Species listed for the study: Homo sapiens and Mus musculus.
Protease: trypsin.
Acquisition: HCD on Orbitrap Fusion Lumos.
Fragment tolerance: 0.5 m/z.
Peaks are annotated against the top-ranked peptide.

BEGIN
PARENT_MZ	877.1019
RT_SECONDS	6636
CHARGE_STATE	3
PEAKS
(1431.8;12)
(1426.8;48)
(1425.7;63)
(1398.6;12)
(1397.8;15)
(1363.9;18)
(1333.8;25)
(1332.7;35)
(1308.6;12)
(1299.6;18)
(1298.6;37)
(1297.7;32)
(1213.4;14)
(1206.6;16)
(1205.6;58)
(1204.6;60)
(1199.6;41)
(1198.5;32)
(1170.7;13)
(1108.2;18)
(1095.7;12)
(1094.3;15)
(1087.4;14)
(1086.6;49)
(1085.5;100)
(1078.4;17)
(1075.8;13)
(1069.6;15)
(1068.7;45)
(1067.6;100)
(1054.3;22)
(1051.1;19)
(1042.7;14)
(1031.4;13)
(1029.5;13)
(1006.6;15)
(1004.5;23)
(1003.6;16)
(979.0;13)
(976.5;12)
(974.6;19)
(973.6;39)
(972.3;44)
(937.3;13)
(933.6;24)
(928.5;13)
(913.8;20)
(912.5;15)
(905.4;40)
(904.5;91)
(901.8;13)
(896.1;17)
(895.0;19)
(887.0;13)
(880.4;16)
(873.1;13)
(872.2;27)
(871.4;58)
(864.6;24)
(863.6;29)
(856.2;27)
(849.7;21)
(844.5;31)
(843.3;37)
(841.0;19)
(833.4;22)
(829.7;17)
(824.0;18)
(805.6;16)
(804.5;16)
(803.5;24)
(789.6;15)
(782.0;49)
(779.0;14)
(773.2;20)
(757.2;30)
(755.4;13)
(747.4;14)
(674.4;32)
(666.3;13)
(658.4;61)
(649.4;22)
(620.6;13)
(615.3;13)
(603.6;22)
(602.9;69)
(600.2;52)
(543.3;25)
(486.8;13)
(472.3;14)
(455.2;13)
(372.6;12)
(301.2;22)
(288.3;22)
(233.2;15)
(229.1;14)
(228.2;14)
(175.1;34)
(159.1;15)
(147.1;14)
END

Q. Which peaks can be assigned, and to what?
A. 175.1 = y1 +R, 288.3 = y2 +I, 674.4 = y6, 803.5 = y7 +E, 904.5 = y8 +T, 1067.6 = y9 +Y, 1204.6 = y10 +H, 602.9 = y10++, 1332.7 = y11 +Q, 1431.8 = y12 +V, 773.2 = y13++ +I, 829.7 = y14++ +L, 615.3 = b4, 843.3 = b6 +LD, 972.3 = b7 +E, 486.8 = b7++, 1198.5 = b9 +LI, 1297.7 = b10 +V, 649.4 = b10++, 1425.7 = b11 +Q, 782.0 = b12++ +H, 863.6 = b13++ +Y, 543.3 = b8++ or y5-H2O, 1085.5 = b8 or b17++, 871.4 = p-H2O+++, 804.5 = y7 isotope, 905.4 = y8 isotope, 1068.7 = y9 isotope, 1333.8 = y11 isotope, 1426.8 = b11 isotope

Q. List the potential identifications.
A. C[Nethylmaleimide]DRDLDELIVQHYTELTTAIR (near certain)

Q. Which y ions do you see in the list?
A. y1, y2, y6, y7, y8, y9, y10, y11, y12, y13 and y14.

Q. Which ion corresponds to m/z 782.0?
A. For m/z 782.0, the assignment is b12++: the first 12 residues (CDRDLDELIVQH), charge 2+.

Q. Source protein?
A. Exocyst complex component 4 (EXOC4, Q96A65, Homo sapiens), residues 54 to 74 (other genes whose proteins hold it: 1).